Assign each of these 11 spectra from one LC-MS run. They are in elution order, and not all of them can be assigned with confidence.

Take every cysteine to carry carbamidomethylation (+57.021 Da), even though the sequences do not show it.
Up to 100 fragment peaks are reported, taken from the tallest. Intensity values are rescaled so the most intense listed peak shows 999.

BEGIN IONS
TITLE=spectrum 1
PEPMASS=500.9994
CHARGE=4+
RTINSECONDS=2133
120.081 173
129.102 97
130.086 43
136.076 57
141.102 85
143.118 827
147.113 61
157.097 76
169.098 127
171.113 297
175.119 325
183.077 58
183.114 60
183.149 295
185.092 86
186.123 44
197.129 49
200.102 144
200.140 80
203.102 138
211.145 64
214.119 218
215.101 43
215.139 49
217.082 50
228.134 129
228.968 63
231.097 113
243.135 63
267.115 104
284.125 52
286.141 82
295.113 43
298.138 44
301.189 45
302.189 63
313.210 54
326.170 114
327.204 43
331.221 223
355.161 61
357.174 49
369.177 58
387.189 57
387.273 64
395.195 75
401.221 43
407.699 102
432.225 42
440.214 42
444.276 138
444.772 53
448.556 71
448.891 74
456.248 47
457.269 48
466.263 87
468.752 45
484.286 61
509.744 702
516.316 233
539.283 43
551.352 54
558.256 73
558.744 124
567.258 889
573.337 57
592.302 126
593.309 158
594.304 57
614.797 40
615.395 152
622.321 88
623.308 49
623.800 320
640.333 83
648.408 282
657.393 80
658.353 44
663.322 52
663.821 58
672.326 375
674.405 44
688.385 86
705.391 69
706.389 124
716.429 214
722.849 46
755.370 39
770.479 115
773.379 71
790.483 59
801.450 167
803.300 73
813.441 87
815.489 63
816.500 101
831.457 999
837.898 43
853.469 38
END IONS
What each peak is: 175.119 y1 | 331.221 y2 | 407.699 y7^2+ | 509.744 y9^2+ | 567.258 y10^2+ | 623.800 y11^2+ | 672.326 y12^2+ | 448.556 y12^3+ | 722.849 y13^2+ | 773.379 y14^2+ | 837.898 y15^2+ | 214.119 b2 | 327.204 b3 | 456.248 b4 | 313.210 y2-18 | 558.256 y10-18^2+ | 558.744 y10-17^2+ | 614.797 y11-18^2+ | 663.322 y12-18^2+ | 663.821 y12-17^2+ | 539.283 b5-18 | 640.333 b6-18 | 186.123 a2 | 326.170 int PID | 120.081 immonium F | 448.891 y12^3+ 13C
Proposed sequence: VNLETTPIDGFSGHSDRR
Match confidence: 0.99
Error: -1.3 ppm
Bonds covered: 11 of 17
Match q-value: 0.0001
Observed mass: 1999.968 Da
Probably mixed in: AVDTVEIVR, 2+, precursor 501.28. Ions: 171.113 b2 | 286.141 b3 | 387.189 b4 | 387.273 y3 | 516.316 y4 | 716.429 y6 | 831.457 y7

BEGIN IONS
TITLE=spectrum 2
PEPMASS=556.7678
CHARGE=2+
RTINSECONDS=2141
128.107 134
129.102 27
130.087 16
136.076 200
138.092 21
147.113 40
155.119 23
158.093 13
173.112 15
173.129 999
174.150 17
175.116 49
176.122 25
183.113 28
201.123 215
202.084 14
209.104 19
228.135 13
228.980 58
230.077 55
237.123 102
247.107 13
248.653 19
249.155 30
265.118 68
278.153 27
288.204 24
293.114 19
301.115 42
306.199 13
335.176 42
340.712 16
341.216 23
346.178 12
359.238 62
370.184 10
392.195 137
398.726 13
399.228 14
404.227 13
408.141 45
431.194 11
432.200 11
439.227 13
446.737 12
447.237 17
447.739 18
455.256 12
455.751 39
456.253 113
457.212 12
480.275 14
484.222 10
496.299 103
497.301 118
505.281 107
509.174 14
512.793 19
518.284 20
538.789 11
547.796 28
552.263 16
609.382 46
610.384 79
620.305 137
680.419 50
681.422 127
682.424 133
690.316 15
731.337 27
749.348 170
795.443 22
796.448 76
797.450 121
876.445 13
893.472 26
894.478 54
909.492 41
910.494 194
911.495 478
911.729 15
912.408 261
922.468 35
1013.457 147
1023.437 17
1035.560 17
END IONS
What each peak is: 147.113 y1 | 278.153 y2 | 335.176 y3 | 392.195 y4 | 505.281 y5 | 620.305 y6 | 749.348 y7 | 912.408 y8 | 1013.457 y9 | 201.123 b2 | 129.102 y1-18 | 130.087 y1-17 | 731.337 y7-18 | 183.113 b2-18 | 346.178 b3-18 | 173.129 a2 | 228.135 int IGG | 237.123 int TY-28 | 247.107 int TY-18 | 265.118 int TY | 293.114 int YE | 408.141 int YED | 136.076 immonium Y
Proposed sequence: VTYEDIGGMK
Match confidence: 0.99
Error: -0.8 ppm
Bonds covered: 9 of 9
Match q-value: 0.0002
Observed mass: 1111.521 Da
Probably mixed in: SINDALHALR, 2+, precursor 555.31. Ions: 288.204 y2 | 359.238 y3 | 496.299 y4 | 609.382 y5 | 680.419 y6 | 795.443 y7 | 909.492 y8

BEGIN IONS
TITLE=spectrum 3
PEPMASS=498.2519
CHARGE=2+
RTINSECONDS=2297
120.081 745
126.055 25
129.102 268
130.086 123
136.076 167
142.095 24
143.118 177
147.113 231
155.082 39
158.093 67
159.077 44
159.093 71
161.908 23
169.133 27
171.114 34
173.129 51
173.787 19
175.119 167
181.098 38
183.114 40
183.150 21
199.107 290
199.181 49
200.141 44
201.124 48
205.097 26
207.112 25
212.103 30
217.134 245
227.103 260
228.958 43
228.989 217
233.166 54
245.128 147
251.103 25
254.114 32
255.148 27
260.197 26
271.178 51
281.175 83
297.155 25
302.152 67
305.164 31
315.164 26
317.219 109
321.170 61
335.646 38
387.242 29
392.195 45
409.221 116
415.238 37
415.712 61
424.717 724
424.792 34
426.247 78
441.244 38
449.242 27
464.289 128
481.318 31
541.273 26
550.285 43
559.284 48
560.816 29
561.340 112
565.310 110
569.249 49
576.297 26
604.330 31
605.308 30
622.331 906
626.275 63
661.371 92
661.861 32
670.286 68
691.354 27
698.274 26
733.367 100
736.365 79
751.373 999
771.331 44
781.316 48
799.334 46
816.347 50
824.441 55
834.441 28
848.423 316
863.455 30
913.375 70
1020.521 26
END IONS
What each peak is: 175.119 y1 | 409.221 y3 | 565.310 y5 | 622.331 y6 | 751.373 y7 | 848.423 y8 | 424.717 y8^2+ | 245.128 b2 | 158.093 y1-17 | 305.164 y2-17 | 392.195 y3-17 | 605.308 y6-17 | 733.367 y7-18 | 415.712 y8-18^2+ | 217.134 a2 | 199.107 int PE-28 | 227.103 int PE | 120.081 immonium F
Proposed sequence: FPEGGVSFR
Match confidence: 0.99
Error: +2.0 ppm
Bonds covered: 6 of 8
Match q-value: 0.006
Observed mass: 994.489 Da

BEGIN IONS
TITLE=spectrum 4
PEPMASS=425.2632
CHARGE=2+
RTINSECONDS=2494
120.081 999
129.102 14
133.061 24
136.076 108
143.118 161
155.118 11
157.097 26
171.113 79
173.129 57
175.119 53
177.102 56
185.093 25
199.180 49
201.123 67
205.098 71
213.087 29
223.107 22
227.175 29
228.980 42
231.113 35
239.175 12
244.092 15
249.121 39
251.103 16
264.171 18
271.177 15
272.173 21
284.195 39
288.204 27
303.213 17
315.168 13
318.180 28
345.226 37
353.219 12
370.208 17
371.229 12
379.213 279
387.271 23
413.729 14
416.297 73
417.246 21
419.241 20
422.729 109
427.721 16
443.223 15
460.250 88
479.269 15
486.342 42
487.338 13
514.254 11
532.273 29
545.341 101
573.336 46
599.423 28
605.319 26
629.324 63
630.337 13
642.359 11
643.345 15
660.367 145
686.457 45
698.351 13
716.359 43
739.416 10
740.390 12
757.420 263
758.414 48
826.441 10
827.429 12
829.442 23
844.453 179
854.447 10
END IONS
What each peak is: 175.119 y1 | 288.204 y2 | 387.271 y3 | 486.342 y4 | 599.423 y5 | 686.457 y6 | 251.103 b2 | 271.177 y2-17 | 223.107 a2 | 136.076 immonium Y
Proposed sequence: YSIVVIR
Match confidence: 0.90
Error: -0.2 ppm
Bonds covered: 6 of 6
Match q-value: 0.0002
Observed mass: 848.512 Da
Probably mixed in: FGILSPDEIRK, 3+, precursor 425.57. Ions: 205.098 b2 | 303.213 y2 | 318.180 b3 | 416.297 y3 | 545.341 y4 | 660.367 y5 | 757.420 y6 | 844.453 y7

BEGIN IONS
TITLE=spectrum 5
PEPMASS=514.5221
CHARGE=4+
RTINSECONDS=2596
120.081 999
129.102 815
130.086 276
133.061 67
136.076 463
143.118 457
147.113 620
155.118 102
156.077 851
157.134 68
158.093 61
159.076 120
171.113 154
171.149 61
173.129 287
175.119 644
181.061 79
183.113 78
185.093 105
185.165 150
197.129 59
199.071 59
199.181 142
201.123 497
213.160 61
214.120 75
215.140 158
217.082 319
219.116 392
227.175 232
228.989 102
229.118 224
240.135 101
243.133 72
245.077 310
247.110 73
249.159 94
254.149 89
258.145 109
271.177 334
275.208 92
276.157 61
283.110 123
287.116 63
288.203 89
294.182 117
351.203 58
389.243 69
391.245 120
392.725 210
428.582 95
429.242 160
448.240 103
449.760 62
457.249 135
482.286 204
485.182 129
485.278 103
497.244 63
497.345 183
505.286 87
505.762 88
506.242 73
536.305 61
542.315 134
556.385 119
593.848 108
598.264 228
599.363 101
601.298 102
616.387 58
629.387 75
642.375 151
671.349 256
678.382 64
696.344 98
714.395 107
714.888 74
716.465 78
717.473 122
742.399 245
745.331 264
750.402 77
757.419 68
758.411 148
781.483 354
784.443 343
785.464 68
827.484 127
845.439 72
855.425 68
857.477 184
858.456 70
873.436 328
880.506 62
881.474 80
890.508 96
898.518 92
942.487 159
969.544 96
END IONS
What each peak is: 147.113 y1 | 275.208 y2 | 556.385 y5 | 898.518 y8 | 449.760 y8^2+ | 969.544 y9 | 485.278 y9^2+ | 485.182 b4 | 598.264 b5 | 745.331 b6 | 129.102 y1-18 | 130.086 y1-17 | 881.474 y8-17 | 120.081 immonium F
Proposed sequence: M(ox)AHEIFIDLANNNPALKK
Match confidence: 0.90
Error: -1.3 ppm
Bonds covered: 8 of 17
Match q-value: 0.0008
Observed mass: 2054.059 Da

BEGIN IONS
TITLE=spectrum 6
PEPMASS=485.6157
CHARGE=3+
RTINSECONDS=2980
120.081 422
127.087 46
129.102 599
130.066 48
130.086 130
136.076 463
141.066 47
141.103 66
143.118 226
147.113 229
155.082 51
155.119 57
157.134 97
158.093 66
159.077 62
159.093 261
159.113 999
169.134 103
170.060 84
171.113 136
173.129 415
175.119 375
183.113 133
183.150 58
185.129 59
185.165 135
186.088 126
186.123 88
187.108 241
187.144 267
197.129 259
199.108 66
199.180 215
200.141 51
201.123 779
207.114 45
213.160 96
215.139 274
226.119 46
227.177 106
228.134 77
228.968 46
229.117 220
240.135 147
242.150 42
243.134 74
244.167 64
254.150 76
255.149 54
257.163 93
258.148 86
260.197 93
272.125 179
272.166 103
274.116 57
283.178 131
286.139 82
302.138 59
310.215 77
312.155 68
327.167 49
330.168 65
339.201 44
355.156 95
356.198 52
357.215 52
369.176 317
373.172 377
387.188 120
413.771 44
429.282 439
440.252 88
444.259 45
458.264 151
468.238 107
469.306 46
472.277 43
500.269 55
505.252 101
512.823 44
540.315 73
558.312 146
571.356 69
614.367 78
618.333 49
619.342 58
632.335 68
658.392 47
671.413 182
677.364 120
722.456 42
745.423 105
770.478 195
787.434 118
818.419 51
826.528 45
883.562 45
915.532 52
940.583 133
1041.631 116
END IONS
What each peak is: 175.119 y1 | 787.434 y7 | 915.532 y8 | 458.264 y8^2+ | 186.088 b2 | 540.315 b6 | 158.093 a2
Proposed sequence: ANIAAVKAVEEALR
Match confidence: 0.55
Close rivals: TLTNPTRPSQVIK (confidence 0.20)
Observed mass: 1453.825 Da

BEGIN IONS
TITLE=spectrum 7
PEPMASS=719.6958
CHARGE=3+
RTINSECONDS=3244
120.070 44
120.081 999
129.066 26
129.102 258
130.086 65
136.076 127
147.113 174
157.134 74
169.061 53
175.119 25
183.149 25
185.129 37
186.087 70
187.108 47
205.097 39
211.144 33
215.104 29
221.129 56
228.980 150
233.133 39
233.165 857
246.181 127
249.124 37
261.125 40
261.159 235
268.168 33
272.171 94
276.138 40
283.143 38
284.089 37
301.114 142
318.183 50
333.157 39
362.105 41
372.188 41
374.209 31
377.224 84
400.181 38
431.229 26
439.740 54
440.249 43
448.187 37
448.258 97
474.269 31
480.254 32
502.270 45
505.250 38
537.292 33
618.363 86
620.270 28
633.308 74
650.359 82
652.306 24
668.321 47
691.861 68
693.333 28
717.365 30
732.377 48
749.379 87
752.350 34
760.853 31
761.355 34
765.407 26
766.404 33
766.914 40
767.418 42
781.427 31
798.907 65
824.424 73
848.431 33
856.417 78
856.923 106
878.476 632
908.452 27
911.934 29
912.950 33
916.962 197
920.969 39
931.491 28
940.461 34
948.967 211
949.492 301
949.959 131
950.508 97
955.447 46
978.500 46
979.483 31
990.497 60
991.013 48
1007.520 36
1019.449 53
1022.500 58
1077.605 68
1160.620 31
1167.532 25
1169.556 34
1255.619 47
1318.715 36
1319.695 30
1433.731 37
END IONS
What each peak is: 147.113 y1 | 246.181 y2 | 377.224 y3 | 448.258 y4 | 618.363 y6 | 781.427 y7 | 878.476 y8 | 439.740 y8^2+ | 1077.605 y10 | 691.861 y13^2+ | 749.379 y14^2+ | 798.907 y15^2+ | 856.417 y16^2+ | 948.967 y18^2+ | 1022.500 y19^2+ | 261.159 b2 | 318.183 b3 | 129.102 y1-18 | 130.086 y1-17 | 431.229 y4-17 | 1318.715 y13-64 | 766.914 y15-64^2+ | 824.424 y16-64^2+ | 911.934 y17-17^2+ | 916.962 y18-64^2+ | 940.461 y18-17^2+ | 990.497 y19-64^2+ | 761.355 b14-18^2+ | 233.165 a2 | 157.134 int LA-28 | 185.129 int LA | 186.087 int GQ | 187.108 int DV-28 | 205.097 int FG | 215.104 int DV | 261.125 int PY | 276.138 int M(ox)K | 301.114 int GQD | 333.157 int FGQ | 400.181 int GQDV | 633.308 int PYGLAM | 120.081 immonium F | 136.076 immonium Y | 767.418 y15-64^2+ 13C | 856.923 y16^2+ 13C
Proposed sequence: LFGQDVDGTM(ox)KAPYGLAMVK
Match confidence: 0.99
Error: +0.5 ppm
Bonds covered: 15 of 19
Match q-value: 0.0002
Observed mass: 2156.066 Da

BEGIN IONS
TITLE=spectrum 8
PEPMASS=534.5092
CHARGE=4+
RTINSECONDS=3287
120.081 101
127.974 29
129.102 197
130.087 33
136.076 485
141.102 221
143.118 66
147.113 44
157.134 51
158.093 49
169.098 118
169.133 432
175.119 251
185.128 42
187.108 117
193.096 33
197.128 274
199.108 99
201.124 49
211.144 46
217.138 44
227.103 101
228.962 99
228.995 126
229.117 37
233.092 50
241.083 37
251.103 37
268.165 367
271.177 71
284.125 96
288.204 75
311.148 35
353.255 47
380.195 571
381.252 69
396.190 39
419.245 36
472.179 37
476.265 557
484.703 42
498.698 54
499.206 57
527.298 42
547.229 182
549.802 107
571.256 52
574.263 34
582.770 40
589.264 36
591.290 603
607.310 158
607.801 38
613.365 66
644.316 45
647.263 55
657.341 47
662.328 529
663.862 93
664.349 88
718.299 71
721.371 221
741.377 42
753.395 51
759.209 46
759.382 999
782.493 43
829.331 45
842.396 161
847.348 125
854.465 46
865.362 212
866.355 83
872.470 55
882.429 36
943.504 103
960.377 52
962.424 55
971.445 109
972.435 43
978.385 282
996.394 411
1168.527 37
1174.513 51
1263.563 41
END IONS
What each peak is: 175.119 y1 | 288.204 y2 | 419.245 y3 | 476.265 y4 | 591.290 y5 | 662.328 y6 | 759.382 y7 | 380.195 y7^2+ | 872.470 y8 | 943.504 y9 | 865.362 b7 | 996.394 b8 | 498.698 b8^2+ | 547.229 b9^2+ | 1263.563 b11 | 158.093 y1-17 | 271.177 y2-17 | 574.263 y5-17 | 644.316 y6-18 | 741.377 y7-18 | 854.465 y8-18 | 589.264 b5-18 | 718.299 b6-18 | 847.348 b7-18 | 978.385 b8-18 | 1174.513 b10-18 | 972.435 b18-17^2+ | 141.102 int PA-28 | 157.134 int AL-28 | 169.098 int PA | 169.133 int PV-28 | 185.128 int AL | 197.128 int PV | 211.144 int LP | 268.165 int PVA | 284.125 int PAD | 381.252 int PVAL | 136.076 immonium Y
Proposed sequence: EGYKEEEMPVALPADGMIR
Match confidence: 0.99
Error: +0.1 ppm
Bonds covered: 12 of 18
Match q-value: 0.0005
Observed mass: 2134.008 Da

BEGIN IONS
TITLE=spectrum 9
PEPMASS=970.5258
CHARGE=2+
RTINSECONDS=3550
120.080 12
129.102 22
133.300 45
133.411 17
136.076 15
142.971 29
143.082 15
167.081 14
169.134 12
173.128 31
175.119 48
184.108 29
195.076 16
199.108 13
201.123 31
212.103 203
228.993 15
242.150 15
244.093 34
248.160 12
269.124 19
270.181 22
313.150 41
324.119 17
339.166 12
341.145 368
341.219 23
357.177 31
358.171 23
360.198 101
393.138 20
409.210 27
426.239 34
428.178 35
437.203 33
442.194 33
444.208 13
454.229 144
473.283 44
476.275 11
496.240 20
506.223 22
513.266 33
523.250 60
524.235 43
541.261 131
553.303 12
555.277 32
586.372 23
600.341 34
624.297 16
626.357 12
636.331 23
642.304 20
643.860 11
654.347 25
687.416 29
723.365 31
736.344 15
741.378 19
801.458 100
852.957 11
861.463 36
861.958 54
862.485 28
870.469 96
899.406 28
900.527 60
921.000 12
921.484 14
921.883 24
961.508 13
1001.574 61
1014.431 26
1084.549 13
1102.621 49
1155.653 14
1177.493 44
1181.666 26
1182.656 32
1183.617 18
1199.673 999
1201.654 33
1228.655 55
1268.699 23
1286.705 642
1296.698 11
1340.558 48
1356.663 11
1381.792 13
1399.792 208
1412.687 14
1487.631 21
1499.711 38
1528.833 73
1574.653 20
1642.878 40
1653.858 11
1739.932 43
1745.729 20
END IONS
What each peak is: 175.119 y1 | 687.416 y6 | 801.458 y7 | 1001.574 y9 | 1642.878 y15 | 1739.932 y16 | 870.469 y16^2+ | 921.000 y17^2+ | 201.123 b2 | 513.266 b5 | 626.357 b6 | 1296.698 y12-18 | 861.463 y16-18^2+ | 861.958 y16-17^2+ | 496.240 b5-17 | 173.128 a2 | 270.181 a3
Proposed sequence: VTPSQLSPESINSLIAQR
Match confidence: 0.90
Error: -0.2 ppm
Bonds covered: 9 of 17
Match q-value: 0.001
Observed mass: 1939.037 Da

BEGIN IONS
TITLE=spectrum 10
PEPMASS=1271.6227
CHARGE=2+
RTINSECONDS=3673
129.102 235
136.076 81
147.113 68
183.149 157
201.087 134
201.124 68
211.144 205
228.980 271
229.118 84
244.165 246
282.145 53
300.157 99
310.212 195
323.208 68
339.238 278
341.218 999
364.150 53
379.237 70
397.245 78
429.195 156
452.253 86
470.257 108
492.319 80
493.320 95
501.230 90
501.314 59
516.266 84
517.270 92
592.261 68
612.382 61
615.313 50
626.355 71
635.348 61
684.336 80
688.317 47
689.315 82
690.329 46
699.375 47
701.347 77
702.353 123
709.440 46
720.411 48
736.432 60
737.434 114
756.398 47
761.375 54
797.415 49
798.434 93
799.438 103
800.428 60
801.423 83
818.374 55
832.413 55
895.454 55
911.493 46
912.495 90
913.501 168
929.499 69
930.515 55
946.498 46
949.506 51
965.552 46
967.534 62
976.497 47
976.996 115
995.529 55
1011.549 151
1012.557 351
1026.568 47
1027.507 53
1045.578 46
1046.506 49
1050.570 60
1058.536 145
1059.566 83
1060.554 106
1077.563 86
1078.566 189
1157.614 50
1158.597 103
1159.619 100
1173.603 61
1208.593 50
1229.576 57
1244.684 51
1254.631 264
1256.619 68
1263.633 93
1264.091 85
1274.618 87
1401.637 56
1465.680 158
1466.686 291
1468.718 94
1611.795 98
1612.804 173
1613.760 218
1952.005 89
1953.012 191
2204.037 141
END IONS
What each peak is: 147.113 y1 | 244.165 y2 | 341.218 y3 | 470.257 y4 | 626.355 y6 | 798.434 y8 | 1465.680 y13 | 229.118 b2 | 300.157 b3 | 429.195 b4 | 592.261 b5 | 689.315 b6 | 1077.563 b9 | 129.102 y1-18 | 323.208 y3-18 | 452.253 y4-18 | 282.145 b3-18 | 201.124 a2 | 339.238 int PLK | 364.150 int AEY | 136.076 immonium Y
Proposed sequence: EVAEYPLKFPDYYETAGVEPPK
Match confidence: 0.99
Error: -0.3 ppm
Bonds covered: 12 of 21
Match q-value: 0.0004
Observed mass: 2541.231 Da

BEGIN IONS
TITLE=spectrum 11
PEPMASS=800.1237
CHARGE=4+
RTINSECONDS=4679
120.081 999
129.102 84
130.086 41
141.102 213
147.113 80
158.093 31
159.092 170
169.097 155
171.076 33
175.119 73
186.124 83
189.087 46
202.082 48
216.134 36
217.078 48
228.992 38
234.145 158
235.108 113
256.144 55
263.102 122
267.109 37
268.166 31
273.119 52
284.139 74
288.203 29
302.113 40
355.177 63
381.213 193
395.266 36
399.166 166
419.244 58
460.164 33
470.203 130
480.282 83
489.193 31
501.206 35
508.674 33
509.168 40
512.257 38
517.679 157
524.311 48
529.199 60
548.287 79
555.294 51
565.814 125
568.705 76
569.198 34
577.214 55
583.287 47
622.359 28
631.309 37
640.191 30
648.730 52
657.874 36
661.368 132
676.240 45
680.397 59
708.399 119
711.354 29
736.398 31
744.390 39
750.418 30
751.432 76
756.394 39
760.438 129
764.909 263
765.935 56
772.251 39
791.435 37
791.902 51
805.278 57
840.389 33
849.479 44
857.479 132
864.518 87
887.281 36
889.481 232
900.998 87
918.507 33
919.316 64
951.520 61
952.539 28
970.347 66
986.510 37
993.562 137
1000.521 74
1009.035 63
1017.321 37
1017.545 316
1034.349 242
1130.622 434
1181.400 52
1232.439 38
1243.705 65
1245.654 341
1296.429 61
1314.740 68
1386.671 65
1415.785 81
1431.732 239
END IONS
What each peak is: 147.113 y1 | 234.145 y2 | 381.213 y3 | 480.282 y4 | 680.397 y6 | 751.432 y7 | 864.518 y8 | 993.562 y9 | 1130.622 y10 | 565.814 y10^2+ | 1243.705 y11 | 622.359 y11^2+ | 263.102 b2 | 529.199 b4 | 129.102 y1-18 | 130.086 y1-17 | 216.134 y2-18 | 235.108 a2 | 501.206 a4 | 273.119 int SNA | 120.081 immonium F
Proposed sequence: FDEHMENDFDTSNALTSIHEIASIVFSK
Match confidence: 0.90
Error: -0.1 ppm
Bonds covered: 12 of 27
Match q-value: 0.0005
Observed mass: 3196.466 Da

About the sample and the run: The sample: organism: Metallosphaera javensis; material: whole cells; treatment: none (host monoculture). Digestion was done with trypsin. Spectra were acquired by HCD fragmentation; the instrument was Orbitrap Exploris 480.